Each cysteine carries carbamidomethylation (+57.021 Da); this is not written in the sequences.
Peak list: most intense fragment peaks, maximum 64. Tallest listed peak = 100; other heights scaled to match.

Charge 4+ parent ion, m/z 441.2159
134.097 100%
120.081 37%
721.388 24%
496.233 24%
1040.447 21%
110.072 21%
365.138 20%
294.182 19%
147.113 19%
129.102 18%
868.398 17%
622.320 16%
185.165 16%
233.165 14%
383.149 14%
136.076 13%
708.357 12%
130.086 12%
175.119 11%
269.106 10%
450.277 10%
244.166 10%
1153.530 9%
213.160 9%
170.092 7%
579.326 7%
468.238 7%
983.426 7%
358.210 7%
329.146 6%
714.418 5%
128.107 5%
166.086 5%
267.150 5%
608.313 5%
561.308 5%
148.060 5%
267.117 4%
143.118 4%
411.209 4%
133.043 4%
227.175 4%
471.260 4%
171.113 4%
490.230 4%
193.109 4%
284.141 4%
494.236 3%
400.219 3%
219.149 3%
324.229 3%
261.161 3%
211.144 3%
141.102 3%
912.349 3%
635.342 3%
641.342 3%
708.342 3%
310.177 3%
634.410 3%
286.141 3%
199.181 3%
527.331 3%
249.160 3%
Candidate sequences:
1. HMNLILGDCEEFRK	high, 99%
Modifications: only the fixed ones
Formula: C75H120N22O23S2
Calculated mass: 1760.8338 Da
Matched intensity: 41%
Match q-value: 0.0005
From protein: Sm protein B (LOC118273054, A0A2H1VQ91)
Location: 37-50
Fragment ions:
y1 147.11
y3 450.28
y4 579.33
y6 868.40
y7 983.43
y8 1040.45
y9 1153.53
b2 269.11
b3 383.15
b4 496.23
y1-H2O 129.10
y1-NH3 130.09
y4-H2O 561.31
b3-H2O 365.14
a4 468.24
int(LGD) 286.14
immonium H 110.07
immonium F 120.08
immonium C(cam) 133.04

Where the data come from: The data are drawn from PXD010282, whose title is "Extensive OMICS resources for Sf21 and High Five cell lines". Organisms in this study: Spodoptera frugiperda and Trichoplusia ni. Sample conditions: strain: Sf21; material: cells; extract: tryptic peptides, high pH reversed-phase prefractionated; method: MaxQuant Andromeda peak list, HCD FTMS. Digest: trypsin. Peaks come from MaxQuant's processed lists, in which most multiply charged fragments are given as 1+.